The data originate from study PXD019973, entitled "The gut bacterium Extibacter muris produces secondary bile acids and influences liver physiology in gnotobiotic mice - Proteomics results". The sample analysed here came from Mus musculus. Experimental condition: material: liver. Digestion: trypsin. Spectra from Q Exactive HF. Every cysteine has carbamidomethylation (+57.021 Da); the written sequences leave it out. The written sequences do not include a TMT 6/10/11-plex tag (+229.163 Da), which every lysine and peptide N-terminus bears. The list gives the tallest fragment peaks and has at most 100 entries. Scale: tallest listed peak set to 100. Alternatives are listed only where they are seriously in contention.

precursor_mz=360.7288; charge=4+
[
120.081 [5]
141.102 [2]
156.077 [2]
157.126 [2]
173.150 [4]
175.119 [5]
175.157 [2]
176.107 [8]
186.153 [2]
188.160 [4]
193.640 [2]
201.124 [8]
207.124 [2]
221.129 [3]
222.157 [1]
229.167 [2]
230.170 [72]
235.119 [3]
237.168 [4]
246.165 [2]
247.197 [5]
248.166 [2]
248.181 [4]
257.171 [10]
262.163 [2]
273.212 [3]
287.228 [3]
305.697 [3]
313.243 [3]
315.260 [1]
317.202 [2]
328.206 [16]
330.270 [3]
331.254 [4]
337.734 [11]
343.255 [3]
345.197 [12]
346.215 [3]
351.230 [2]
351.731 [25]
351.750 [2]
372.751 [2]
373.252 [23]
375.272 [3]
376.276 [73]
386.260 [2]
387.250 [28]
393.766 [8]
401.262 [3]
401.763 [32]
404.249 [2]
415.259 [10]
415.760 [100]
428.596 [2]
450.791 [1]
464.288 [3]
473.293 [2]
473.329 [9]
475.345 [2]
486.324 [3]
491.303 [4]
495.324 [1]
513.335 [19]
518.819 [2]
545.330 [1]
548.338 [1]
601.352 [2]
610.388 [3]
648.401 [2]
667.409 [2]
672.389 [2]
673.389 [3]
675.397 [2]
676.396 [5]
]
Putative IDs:
  DKAGPHK 99%
Molecular formula: C56[13C]12H113N14[15N]3O16; Monoisotopic mass: 1438.8865 Da; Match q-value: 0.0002; Source protein: Cytochrome c oxidase subunit 5A, mitochondrial (Cox5a, P12787); Residues: 110-116; Species: Mus musculus; Precursor neutral mass: 1438.886 Da; Order taken from the database: none
Assigned peaks:
b4^2: 415.760
y1: 376.276
intact tag: 230.170
b3^2: 387.250
b2^2: 351.731
y2: 513.335
b1: 345.197
y2^2: 257.171
y3: 610.388
y3^2: 305.697
b5^2: 464.288
internal-PH: 235.119
internal-KAG: 486.324
internal-PH-CO: 207.124
a1: 317.202
y4: 667.409
y2-H2O: 495.324